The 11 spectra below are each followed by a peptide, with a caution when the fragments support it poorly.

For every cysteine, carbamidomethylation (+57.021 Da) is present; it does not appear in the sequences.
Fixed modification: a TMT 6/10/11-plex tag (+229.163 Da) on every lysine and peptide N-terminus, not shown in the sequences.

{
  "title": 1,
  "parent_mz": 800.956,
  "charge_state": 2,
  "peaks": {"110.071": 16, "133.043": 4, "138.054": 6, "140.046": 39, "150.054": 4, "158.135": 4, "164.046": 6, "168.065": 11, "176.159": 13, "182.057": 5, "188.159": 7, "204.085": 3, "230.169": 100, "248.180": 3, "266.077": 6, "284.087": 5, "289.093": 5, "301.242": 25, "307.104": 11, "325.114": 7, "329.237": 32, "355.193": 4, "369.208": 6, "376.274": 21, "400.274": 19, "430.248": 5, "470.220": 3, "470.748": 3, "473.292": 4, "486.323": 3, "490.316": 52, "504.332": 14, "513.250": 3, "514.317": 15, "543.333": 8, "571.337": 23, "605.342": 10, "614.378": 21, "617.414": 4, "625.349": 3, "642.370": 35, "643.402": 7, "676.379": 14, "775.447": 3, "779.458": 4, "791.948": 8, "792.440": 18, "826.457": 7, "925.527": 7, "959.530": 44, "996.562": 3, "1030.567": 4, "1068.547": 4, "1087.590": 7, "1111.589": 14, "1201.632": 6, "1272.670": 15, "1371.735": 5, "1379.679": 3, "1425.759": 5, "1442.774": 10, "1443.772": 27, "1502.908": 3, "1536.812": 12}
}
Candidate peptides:
* VANGAPSVADNK - secure
Calculated monoisotopic mass: 1599.8986 Da
Bonds covered: 10 of 11
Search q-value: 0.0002
Measured neutral mass: 1599.897 Da
Ions assigned: 230.169 intact tag, 301.242 a1, 329.237 b1, 355.193 internal APSV, 376.274 y1, 400.274 b2, 470.220 internal PSVAD, 473.292 y2-NH3, 486.323 a3, 490.316 y2, 514.317 b3, 571.337 b4, 605.342 y3, 614.378 a5, 625.349 b5-NH3, 642.370 b5, 676.379 y4, 775.447 y5, 791.948 p-H2O^2+, 792.440 p-NH3^2+, 826.457 b7, 925.527 b8, 959.530 y7, 996.562 b9, 1030.567 y8, 1087.590 y9, 1111.589 b10, 1201.632 y10, 1272.670 y11

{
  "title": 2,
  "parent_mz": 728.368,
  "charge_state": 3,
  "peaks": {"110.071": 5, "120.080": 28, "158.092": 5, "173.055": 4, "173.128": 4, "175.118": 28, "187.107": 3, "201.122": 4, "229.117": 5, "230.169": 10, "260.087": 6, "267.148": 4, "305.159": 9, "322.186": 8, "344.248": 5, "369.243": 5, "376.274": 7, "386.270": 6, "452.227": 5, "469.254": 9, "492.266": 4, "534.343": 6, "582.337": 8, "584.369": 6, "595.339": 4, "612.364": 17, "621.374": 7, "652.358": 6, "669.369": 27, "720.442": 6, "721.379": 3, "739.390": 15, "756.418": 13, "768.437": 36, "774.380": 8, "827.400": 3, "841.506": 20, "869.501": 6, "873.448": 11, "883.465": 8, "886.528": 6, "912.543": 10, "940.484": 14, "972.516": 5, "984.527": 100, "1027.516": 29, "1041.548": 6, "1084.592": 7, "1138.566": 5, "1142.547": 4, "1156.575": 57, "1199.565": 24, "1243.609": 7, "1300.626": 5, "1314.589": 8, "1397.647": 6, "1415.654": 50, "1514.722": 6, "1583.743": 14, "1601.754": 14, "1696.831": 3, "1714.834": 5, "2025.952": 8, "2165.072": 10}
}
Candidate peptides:
* RPEGSLDGDSGDVSLFFR - secure
Calculated monoisotopic mass: 2182.0858 Da
Bonds covered: 15 of 17
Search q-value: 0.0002
Measured neutral mass: 2182.082 Da
Ions assigned: 120.080 F immonium, 158.092 y1-NH3, 173.055 internal DG, 173.128 internal SL-CO, 175.118 y1, 187.107 internal VS, 201.122 internal SL, 229.117 internal LD, 230.169 intact tag, 260.087 internal GDS, 305.159 y2-NH3, 322.186 y2, 386.270 b1, 452.227 y3-NH3, 469.254 y3, 582.337 y4, 584.369 a3, 595.339 b3-NH3, 612.364 b3, 652.358 b4-NH3, 669.369 y5, 739.390 b5-NH3, 756.418 b5, 768.437 y6, 841.506 a6, 869.501 b6, 883.465 y7, 940.484 y8, 984.527 b7, 1027.516 y9, 1041.548 b8, 1138.566 b9-H2O, 1142.547 y10, 1156.575 b9, 1199.565 y11, 1243.609 b10, 1300.626 b11, 1314.589 y12, 1397.647 b12-H2O, 1415.654 b12, 1514.722 b13, 1583.743 b14-H2O, 1601.754 b14, 1696.831 b15-H2O, 1714.834 b15

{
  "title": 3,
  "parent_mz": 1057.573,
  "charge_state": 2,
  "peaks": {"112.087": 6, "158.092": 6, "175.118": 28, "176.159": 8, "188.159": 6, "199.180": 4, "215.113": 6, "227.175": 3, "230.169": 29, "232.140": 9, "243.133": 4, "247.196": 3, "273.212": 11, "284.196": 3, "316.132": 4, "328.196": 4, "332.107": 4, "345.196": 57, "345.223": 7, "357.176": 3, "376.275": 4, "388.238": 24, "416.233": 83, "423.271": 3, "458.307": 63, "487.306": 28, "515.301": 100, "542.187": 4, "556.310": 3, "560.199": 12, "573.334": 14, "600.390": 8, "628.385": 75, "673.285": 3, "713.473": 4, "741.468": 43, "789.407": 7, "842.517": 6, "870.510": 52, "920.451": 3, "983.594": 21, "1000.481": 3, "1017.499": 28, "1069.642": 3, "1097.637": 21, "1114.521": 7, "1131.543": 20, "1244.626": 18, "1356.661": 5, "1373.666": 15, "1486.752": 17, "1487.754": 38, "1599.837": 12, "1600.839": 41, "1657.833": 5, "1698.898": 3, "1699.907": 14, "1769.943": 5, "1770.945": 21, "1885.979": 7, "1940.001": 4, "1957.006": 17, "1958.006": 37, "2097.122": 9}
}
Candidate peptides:
* DAVLLEINPMSEDLLGR - secure
Calculated monoisotopic mass: 2113.1292 Da
Bonds covered: 15 of 16
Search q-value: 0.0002
Measured neutral mass: 2113.131 Da
Ions assigned: 112.087 R-NH3 immonium, 158.092 y1-NH3, 175.118 y1, 199.180 internal LL-CO, 215.113 y2-NH3, 227.175 internal LL, 230.169 intact tag, 232.140 y2, 243.133 internal LE, 284.196 internal AVL, 316.132 internal PMS, 328.196 y3-NH3, 332.107 internal SED, 345.196 b1, 345.223 y3, 357.176 internal EIN, 388.238 a2, 416.233 b2, 458.307 y4, 487.306 a3, 515.301 b3, 556.310 y5-NH3, 560.199 internal PMSED, 573.334 y5, 600.390 a4, 628.385 b4, 673.285 internal PMSEDL, 713.473 a5, 741.468 b5, 789.407 y7, 842.517 a6, 870.510 b6, 920.451 y8, 983.594 b7, 1000.481 y9-NH3, 1017.499 y9, 1069.642 a8, 1097.637 b8, 1114.521 y10-NH3, 1131.543 y10, 1244.626 y11, 1373.666 y12, 1486.752 y13, 1599.837 y14, 1698.898 y15

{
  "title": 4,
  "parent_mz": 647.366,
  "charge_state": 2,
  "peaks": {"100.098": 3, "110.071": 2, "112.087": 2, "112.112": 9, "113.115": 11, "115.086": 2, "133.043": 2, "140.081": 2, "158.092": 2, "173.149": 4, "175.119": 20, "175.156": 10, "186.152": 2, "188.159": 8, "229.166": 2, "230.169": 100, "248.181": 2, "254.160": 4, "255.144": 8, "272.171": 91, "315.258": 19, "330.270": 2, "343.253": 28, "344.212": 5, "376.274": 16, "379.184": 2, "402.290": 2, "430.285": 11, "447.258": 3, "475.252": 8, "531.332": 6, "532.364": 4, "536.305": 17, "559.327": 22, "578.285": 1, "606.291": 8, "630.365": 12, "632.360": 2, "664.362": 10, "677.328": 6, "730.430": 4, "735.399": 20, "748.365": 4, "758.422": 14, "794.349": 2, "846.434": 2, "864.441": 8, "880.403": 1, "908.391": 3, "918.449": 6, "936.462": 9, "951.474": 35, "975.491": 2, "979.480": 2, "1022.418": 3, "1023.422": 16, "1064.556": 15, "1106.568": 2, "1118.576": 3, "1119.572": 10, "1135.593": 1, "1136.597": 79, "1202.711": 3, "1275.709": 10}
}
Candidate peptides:
* ISEAQCK - uncertain
* ISAEQCK - outside chance
The order of two neighbouring residues is in doubt.
Measured neutral mass: 1292.717 Da
Ions assigned (first sequence): 133.043 C(cam) immonium, 230.169 intact tag, 315.258 a1, 343.253 b1, 376.274 y1, 402.290 a2, 430.285 b2, 531.332 a3, 536.305 y2, 559.327 b3, 630.365 b4, 664.362 y3, 730.430 a5, 735.399 y4, 758.422 b5, 846.434 y5-H2O, 864.441 y5, 918.449 b6, 951.474 y6

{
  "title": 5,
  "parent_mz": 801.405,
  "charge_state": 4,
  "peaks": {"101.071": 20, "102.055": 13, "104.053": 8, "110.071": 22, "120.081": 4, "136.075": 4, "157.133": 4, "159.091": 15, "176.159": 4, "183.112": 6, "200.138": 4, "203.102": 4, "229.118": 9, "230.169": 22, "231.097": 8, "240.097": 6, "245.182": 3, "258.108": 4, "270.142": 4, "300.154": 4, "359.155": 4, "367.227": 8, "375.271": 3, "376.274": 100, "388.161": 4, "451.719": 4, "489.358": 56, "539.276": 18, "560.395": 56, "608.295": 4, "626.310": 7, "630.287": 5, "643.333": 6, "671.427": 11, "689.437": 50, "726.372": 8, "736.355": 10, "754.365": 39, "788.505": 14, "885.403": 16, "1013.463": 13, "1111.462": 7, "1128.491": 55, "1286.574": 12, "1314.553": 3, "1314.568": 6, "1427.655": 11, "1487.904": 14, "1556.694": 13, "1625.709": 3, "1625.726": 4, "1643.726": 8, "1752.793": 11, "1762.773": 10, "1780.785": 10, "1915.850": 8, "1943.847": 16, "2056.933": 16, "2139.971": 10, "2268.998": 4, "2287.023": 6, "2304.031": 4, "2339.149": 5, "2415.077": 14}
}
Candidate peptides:
* HGDSQMQDWLESHYLTEQVEAIK - secure
Calculated monoisotopic mass: 3201.5807 Da
Bonds covered: 20 of 22
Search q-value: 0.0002
Measured neutral mass: 3201.591 Da
Ions assigned: 101.071 Q immonium, 102.055 E immonium, 104.053 M immonium, 110.071 H immonium, 136.075 Y immonium, 159.091 W immonium, 203.102 internal TE-CO, 229.118 internal VE, 230.169 intact tag, 231.097 internal TE, 240.097 internal EQ-H2O, 245.182 y2^2+, 258.108 internal EQ, 270.142 b3^2+, 300.154 internal VEA, 359.155 internal TEQ, 367.227 b1, 376.274 y1, 388.161 internal QMQ, 489.358 y2, 539.276 b3, 560.395 y3, 608.295 b4-H2O, 626.310 b4, 671.427 y4-H2O, 689.437 y4, 726.372 a5, 736.355 b5-H2O, 754.365 b5, 788.505 y5, 885.403 b6, 1013.463 b7, 1111.462 b8-NH3, 1128.491 b8, 1286.574 a9, 1314.568 b9, 1427.655 b10, 1556.694 b11, 1625.726 b12-H2O, 1643.726 b12, 1752.793 a13, 1762.773 b13-H2O, 1780.785 b13, 1915.850 a14, 1943.847 b14, 2056.933 b15, 2139.971 b16-H2O, 2268.998 b17-H2O, 2287.023 b17, 2415.077 b18

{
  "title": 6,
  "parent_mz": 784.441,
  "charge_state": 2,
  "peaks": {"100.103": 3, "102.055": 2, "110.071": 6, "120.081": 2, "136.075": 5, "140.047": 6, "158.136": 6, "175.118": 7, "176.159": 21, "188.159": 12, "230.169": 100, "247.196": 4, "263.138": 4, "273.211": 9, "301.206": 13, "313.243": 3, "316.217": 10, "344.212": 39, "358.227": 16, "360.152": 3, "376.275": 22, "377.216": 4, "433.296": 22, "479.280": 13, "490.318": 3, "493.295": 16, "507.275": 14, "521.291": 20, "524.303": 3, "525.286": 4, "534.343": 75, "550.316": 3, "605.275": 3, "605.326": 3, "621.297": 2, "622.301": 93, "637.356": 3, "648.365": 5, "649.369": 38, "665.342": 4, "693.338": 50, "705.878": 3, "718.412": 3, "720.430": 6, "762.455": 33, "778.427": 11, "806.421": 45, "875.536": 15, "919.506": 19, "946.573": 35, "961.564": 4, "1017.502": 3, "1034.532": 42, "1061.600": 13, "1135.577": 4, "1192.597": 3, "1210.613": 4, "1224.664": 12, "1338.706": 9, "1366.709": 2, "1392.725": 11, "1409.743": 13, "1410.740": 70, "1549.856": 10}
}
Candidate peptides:
* NYDAIIDTGK - secure
Calculated monoisotopic mass: 1566.8659 Da
Bonds covered: 9 of 9
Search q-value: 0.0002
Measured neutral mass: 1566.867 Da
Ions assigned: 136.075 Y immonium, 230.169 intact tag, 316.217 a1, 344.212 b1, 376.275 y1, 433.296 y2, 479.280 a2, 507.275 b2, 534.343 y3, 605.275 b3-NH3, 622.301 b3, 649.369 y4, 665.342 a4, 693.338 b4, 762.455 y5, 778.427 a5, 806.421 b5, 875.536 y6, 919.506 b6, 946.573 y7, 1017.502 b7-NH3, 1034.532 b7, 1061.600 y8, 1135.577 b8, 1192.597 b9, 1224.664 y9

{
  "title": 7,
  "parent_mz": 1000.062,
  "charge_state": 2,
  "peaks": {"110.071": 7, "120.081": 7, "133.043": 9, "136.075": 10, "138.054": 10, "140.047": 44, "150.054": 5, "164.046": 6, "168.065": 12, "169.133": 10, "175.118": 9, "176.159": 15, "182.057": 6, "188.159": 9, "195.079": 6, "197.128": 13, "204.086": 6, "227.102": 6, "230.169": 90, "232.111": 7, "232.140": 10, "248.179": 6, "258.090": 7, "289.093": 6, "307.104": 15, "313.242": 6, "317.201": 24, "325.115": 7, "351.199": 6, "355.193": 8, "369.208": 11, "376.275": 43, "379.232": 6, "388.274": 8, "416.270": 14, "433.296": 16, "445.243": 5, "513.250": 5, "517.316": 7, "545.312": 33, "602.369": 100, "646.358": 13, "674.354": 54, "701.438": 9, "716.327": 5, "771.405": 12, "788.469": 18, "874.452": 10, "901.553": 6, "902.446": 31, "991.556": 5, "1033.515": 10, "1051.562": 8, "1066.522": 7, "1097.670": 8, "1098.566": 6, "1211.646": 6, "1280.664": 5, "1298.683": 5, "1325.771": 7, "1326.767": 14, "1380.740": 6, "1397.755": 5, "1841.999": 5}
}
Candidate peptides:
* SVEEPMPVISVPEK - secure
Calculated monoisotopic mass: 1998.1113 Da
Bonds covered: 11 of 13
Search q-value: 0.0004
Measured neutral mass: 1998.109 Da
Ions assigned: 169.133 internal PV-CO, 197.128 internal PV, 227.102 internal EP, 230.169 intact tag, 317.201 b1, 376.275 y1, 388.274 a2, 416.270 b2, 517.316 a3, 545.312 b3, 602.369 y3, 646.358 a4, 674.354 b4, 701.438 y4, 771.405 b5, 788.469 y5, 874.452 a6, 901.553 y6, 902.446 b6, 991.556 p-NH3^2+, 1097.670 y8, 1098.566 b8, 1211.646 b9, 1280.664 b10-H2O, 1298.683 b10, 1325.771 y10, 1397.755 b11

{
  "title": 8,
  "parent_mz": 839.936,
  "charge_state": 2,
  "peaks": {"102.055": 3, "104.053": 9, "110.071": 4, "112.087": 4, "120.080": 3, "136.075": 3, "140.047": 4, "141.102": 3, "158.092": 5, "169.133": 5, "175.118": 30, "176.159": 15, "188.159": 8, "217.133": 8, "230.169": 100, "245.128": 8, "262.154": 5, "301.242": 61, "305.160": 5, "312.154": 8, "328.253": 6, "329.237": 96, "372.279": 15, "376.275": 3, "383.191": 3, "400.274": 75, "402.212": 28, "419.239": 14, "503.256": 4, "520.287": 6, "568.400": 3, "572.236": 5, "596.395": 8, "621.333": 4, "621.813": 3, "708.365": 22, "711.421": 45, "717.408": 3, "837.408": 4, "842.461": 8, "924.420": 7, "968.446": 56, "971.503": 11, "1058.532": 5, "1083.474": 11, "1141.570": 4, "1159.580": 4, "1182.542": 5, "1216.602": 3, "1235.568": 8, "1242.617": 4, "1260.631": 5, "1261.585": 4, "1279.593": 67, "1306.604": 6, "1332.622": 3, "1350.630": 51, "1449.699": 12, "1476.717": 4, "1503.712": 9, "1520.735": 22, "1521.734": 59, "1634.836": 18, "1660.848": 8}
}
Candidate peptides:
* VAPVDMESTTPFR - secure
Calculated monoisotopic mass: 1677.8599 Da
Bonds covered: 11 of 12
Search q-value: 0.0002
Measured neutral mass: 1677.857 Da
Ions assigned: 102.055 E immonium, 104.053 M immonium, 112.087 R-NH3 immonium, 120.080 F immonium, 158.092 y1-NH3, 175.118 y1, 217.133 internal PF-CO, 230.169 intact tag, 245.128 internal PF, 301.242 a1, 305.160 y2-NH3, 312.154 internal PVD, 329.237 b1, 372.279 a2, 383.191 internal APVD, 400.274 b2, 402.212 y3-NH3, 419.239 y3, 503.256 y4-NH3, 520.287 y4, 568.400 a4, 572.236 internal PVDME, 596.395 b4, 621.333 y5, 708.365 y6, 711.421 b5, 837.408 y7, 842.461 b6, 968.446 y8, 971.503 b7, 1058.532 b8, 1083.474 y9, 1141.570 b9-H2O, 1159.580 b9, 1182.542 y10, 1242.617 b10-H2O, 1260.631 b10, 1261.585 y11-H2O, 1279.593 y11, 1332.622 y12-H2O, 1350.630 y12

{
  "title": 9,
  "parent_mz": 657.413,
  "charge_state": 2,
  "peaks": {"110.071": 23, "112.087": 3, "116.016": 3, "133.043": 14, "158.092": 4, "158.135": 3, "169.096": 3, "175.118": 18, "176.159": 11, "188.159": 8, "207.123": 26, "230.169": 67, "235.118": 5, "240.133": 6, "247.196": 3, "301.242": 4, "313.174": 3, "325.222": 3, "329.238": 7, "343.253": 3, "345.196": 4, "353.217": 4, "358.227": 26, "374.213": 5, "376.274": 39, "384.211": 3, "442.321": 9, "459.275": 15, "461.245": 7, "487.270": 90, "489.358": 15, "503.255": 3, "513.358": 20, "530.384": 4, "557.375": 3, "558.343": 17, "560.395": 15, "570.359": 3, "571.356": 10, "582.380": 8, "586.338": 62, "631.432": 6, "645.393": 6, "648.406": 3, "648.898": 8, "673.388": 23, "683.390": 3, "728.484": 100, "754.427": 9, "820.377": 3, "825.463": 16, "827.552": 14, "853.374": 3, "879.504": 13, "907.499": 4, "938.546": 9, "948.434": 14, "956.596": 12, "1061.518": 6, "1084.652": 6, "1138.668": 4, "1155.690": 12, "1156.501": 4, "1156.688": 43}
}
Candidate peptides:
* QEVPAAIK - secure
Calculated monoisotopic mass: 1312.8120 Da
Bonds covered: 7 of 7
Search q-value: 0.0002
Measured neutral mass: 1312.811 Da
Ions assigned: 169.096 internal PA, 230.169 intact tag, 240.133 internal PAA, 353.217 internal PAAI, 358.227 b1, 376.274 y1, 459.275 a2, 487.270 b2, 489.358 y2, 558.343 a3, 560.395 y3, 586.338 b3, 631.432 y4, 648.406 p-H2O^2+, 648.898 p-NH3^2+, 683.390 b4, 728.484 y5, 754.427 b5, 825.463 b6, 827.552 y6, 938.546 b7, 956.596 y7

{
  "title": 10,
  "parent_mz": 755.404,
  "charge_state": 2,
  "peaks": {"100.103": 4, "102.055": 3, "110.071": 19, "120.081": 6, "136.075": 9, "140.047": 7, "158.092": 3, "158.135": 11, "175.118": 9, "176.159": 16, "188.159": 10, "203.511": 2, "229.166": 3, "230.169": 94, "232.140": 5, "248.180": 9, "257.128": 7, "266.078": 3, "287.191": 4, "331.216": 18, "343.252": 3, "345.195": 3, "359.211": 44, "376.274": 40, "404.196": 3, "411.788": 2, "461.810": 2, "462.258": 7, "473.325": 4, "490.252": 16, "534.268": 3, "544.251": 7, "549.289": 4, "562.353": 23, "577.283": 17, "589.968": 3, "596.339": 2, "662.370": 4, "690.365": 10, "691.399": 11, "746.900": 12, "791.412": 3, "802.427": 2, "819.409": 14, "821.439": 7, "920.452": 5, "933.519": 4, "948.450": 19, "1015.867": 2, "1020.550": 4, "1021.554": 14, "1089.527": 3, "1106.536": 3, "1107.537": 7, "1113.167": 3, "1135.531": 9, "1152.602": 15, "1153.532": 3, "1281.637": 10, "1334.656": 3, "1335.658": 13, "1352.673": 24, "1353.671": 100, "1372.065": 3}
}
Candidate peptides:
* EMSLEEWK - secure
Calculated monoisotopic mass: 1508.7951 Da
Bonds covered: 7 of 7
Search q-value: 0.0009
Measured neutral mass: 1508.793 Da
Ions assigned: 102.055 E immonium, 230.169 intact tag, 331.216 a1, 359.211 b1, 376.274 y1, 462.258 a2, 490.252 b2, 549.289 a3, 562.353 y2, 577.283 b3, 662.370 a4, 690.365 b4, 691.399 y3, 791.412 a5, 802.427 y4-H2O, 819.409 b5, 920.452 a6, 933.519 y5, 948.450 b6, 1020.550 y6

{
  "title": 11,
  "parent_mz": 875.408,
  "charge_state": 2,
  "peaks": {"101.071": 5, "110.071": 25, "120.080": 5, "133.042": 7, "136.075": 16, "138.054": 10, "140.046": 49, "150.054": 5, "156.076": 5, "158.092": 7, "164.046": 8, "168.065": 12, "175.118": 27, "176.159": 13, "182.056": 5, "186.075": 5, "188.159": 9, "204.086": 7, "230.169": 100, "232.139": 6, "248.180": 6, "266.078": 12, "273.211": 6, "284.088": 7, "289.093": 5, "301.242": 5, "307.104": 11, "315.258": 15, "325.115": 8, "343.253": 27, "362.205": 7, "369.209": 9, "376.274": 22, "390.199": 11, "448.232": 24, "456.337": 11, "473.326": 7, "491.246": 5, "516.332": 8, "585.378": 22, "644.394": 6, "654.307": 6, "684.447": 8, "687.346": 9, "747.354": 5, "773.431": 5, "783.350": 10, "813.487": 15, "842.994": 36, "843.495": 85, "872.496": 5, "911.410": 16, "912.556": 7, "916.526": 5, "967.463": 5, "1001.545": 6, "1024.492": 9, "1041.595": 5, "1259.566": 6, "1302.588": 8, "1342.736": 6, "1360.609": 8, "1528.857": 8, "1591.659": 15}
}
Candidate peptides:
* CTYEQIYDCLR - secure
Calculated monoisotopic mass: 1748.8065 Da
Bonds covered: 8 of 10
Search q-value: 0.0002
Measured neutral mass: 1748.801 Da
Ions assigned: 101.071 Q immonium, 133.042 C(cam) immonium, 136.075 Y immonium, 158.092 y1-NH3, 175.118 y1, 230.169 intact tag, 362.205 a1, 390.199 b1, 448.232 y3, 491.246 b2, 654.307 b3, 783.350 b4, 911.410 b5, 967.463 y7, 1024.492 b6, 1259.566 y9, 1302.588 b8, 1360.609 y10

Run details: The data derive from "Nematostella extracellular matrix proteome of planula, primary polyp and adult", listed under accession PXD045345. Sampled organism(s): Nematostella vectensis. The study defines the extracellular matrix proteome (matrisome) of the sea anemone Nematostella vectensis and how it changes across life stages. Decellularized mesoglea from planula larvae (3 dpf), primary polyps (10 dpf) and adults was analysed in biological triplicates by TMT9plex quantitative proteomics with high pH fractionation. The peptides result from digestion with trypsin. The measurements were made on Q Exactive.